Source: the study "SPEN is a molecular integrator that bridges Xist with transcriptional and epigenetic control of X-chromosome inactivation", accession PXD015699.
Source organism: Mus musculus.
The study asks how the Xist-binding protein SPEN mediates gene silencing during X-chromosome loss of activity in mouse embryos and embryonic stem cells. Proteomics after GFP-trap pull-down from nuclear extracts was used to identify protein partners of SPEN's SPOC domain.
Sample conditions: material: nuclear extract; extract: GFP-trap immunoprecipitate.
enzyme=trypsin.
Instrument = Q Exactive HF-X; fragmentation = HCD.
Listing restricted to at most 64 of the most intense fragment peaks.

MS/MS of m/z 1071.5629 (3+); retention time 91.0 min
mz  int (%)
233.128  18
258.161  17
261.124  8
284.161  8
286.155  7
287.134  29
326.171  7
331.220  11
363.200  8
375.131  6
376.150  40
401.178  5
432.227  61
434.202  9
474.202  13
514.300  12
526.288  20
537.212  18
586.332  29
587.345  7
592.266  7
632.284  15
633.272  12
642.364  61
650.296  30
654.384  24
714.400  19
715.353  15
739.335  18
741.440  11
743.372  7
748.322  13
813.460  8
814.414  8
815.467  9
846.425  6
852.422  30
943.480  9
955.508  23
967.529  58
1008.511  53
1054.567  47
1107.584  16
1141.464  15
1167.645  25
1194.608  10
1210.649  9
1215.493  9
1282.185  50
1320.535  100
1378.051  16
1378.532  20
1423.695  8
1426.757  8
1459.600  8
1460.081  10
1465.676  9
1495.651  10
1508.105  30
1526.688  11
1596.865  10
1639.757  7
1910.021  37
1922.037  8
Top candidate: TGQFCLPVSLEKPPQAYSVLSPEVPLPGMK, strong, 90%
Elemental formula: C147H234N34O42S2
Monoisotopic mass: 3211.6661 Da
Precursor error: +0.2 ppm
Explained intensity: 45%
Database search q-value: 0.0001
Measured neutral mass: 3211.667 Da
Order not shown by the fragments: T1-Q3, P7-V8, S9-K12, P13-V19, P22-E23, P25-L26, P27-K30
Ion assignments:
* 432.227 = y4
* 642.364 = y6 +PL
* 741.440 = y7 +V
* 967.529 = y9 +PE
* 1054.567 = y10 +S
* 1167.645 = y11 +L
* 1910.021 = y18
* 955.508 = y18²⁺
* 1282.185 = y24²⁺
* 287.134 = b3 +TGQ
* 434.202 = b4 +F
* 537.212 = b5 +C
* 650.296 = b6 +L
* 846.425 = b8 +PV
* 261.124 = y2-NH3
* 632.284 = b6-H2O
* 633.272 = b6-NH3
* 284.161 = internal PVS
* 326.171 = internal PEV
* 526.288 = internal PVSLE
* 654.384 = internal PVSLEK
Likely co-fragmented peptide: WVDYSDKYGLGYQLCDNSVGVLFNDSTR [z=3] - b2 286.155, y3 363.200, y5 592.266, y6 739.335, y7 852.422, y9 1008.511, y10 1107.584, y11 1194.608, y14 1526.688